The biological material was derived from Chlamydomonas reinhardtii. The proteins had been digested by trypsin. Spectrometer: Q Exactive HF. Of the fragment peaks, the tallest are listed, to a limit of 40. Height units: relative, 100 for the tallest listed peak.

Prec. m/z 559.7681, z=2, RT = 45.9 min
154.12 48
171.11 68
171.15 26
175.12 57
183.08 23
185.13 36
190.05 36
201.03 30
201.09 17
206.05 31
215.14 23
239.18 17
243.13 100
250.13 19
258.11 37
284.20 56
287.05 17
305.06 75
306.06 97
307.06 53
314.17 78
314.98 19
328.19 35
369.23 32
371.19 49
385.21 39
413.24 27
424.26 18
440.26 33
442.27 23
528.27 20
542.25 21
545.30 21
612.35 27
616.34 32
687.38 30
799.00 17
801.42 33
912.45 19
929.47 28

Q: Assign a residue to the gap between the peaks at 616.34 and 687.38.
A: The gap is 71.04, which matches alanine (A), residue mass 71.04.

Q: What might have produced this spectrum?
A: (+42.01)-M(+15.99)QNAAELQR (high, 99%)

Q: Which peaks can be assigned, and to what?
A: 175.12 [y1], 190.05 [b1], 528.27 [y4-NH3], 545.30 [y4], 616.34 [y5], 687.38 [y6], 801.42 [y7], 912.45 [y8-NH3], 929.47 [y8]

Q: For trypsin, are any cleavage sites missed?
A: No.

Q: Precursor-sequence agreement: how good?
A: Calculated m/z 559.7666 implies an error of +2.7 ppm.